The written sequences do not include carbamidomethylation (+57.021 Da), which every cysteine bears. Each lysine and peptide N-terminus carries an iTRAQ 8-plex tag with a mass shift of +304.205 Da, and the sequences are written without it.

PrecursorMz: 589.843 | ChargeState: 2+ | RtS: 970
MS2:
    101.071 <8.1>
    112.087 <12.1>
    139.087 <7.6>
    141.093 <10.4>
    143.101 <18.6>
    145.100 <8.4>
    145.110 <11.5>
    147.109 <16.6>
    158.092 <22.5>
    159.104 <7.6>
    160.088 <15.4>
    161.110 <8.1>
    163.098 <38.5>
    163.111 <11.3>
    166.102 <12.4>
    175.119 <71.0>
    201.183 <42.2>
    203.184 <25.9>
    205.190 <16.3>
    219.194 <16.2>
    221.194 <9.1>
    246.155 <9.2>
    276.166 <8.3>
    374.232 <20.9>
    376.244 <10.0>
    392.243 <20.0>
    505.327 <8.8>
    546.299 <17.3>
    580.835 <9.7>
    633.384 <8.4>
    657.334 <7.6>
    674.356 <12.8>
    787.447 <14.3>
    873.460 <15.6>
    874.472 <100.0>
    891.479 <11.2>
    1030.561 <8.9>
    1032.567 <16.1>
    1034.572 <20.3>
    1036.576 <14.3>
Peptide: SLQGSGGLR [almost certain, 99%]
Modifications: only the fixed ones; Molecular formula: C42[13C]7H87N16[15N]O16; Matched intensity: 33%; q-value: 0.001; Protein's organism: Microcystis aeruginosa; Residues whose order the peaks leave open: G4-G7
What each peak is:
ion	m/z
immonium Q	101.071
immonium R-NH3	112.087
y1-NH3	158.092
y1	175.119
b1	392.243
b2	505.327
y6	546.299
p-H2O(2+)	580.835
b3	633.384
y7-NH3	657.334
y7	674.356
y8	787.447
b7-H2O	873.460
b7	891.479

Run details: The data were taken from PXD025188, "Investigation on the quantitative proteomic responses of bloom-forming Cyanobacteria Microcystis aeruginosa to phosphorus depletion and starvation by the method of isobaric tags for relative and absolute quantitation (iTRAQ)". The material is from Microcystis aeruginosa. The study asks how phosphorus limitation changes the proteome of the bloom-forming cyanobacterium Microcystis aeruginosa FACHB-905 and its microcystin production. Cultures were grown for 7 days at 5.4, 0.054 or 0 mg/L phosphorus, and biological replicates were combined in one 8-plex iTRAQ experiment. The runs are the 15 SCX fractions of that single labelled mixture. Recorded for this sample: strain: FACHB-905; material: cells; medium: BG-11 with varied phosphorus; time: 7 days; mixed conditions: phosphorus 5.4 mg/L (2 replicates), 0.054 mg/L (3 replicates), 0 mg/L (3 replicates); fraction: SCX fraction 6. Digestion of the proteins employed trypsin. How were the spectra acquired? On Q Exactive HF, using HCD.